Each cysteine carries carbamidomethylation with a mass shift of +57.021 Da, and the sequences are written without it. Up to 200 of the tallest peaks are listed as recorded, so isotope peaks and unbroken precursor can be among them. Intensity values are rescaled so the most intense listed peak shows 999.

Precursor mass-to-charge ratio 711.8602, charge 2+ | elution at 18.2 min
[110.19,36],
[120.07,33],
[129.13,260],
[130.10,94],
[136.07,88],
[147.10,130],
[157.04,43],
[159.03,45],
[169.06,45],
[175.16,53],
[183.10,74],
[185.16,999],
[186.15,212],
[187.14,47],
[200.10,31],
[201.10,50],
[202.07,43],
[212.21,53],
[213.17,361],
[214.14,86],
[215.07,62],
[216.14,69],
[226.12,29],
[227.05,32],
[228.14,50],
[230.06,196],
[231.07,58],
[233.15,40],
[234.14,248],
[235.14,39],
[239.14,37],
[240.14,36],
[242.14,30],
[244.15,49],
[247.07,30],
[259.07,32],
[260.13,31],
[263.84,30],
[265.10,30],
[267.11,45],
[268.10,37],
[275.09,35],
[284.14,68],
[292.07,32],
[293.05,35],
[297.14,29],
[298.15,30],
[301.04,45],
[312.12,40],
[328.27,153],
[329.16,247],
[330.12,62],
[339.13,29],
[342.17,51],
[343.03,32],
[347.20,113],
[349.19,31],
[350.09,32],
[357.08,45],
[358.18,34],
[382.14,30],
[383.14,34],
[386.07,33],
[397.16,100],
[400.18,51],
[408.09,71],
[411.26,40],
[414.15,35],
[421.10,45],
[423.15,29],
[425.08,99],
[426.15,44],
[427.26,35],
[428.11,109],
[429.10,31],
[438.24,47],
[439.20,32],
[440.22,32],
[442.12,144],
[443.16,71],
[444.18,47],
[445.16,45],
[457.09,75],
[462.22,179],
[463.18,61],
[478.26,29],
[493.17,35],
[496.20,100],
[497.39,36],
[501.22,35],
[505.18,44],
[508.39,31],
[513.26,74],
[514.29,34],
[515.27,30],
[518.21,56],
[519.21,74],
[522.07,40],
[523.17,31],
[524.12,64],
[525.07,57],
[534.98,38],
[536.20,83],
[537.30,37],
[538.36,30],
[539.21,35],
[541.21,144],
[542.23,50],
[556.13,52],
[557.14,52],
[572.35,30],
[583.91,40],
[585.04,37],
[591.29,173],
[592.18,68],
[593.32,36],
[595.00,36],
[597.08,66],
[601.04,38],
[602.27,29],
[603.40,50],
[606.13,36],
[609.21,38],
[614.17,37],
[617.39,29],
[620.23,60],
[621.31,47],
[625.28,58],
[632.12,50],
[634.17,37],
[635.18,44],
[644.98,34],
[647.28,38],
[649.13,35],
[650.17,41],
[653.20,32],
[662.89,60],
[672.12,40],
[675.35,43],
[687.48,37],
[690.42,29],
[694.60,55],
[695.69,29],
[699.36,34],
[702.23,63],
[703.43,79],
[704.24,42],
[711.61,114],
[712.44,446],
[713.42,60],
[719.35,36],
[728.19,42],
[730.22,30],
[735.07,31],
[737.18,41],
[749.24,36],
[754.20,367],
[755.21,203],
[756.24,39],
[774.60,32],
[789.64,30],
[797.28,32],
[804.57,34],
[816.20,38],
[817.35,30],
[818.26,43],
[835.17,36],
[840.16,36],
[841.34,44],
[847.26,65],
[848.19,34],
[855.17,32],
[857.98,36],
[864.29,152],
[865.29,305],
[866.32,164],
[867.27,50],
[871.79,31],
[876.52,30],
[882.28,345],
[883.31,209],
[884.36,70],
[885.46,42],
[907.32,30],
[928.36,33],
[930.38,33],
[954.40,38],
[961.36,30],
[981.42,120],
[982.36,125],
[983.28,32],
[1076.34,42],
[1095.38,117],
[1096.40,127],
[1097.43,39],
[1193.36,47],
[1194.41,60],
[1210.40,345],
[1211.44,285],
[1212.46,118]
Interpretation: IVDNVQYEDISK (almost certain, 99%)
PTMs: none | Elemental formula: C62H99N15O23 | Precursor error: +1.4 ppm | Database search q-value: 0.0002 | Protein match: RE65257p (kin17, Q8SXR2) | Position in protein: 375-386 | Order taken from the database: I1-V2
Fragment assignments:
y1-H2O	129.13
imm Y	136.07
y1	147.10
a2	185.16
b2	213.17
y2	234.14
b3	328.27
y3-H2O	329.16
y3	347.20
b4-NH3	425.08
b4	442.12
y4	462.22
y4 iso1	463.18
b5	541.21
b5 iso1	542.23
y5	591.29
y5 iso1	592.18
y6	754.20
y6 iso1	755.21
y7-H2O	864.29
y7-NH3	865.29
y7-NH3 iso1	866.32
y7	882.28
y7 iso1	883.31
b8	961.36
y8	981.42
y9	1095.38
y10	1210.40
y10 iso1	1211.44

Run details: The study covers Drosophila melanogaster and Homo sapiens. The protein sample was treated with trypsin for digestion. MS instrument: Orbitrap Fusion. Low-resolution MS/MS; allow 0.5 m/z on fragment masses.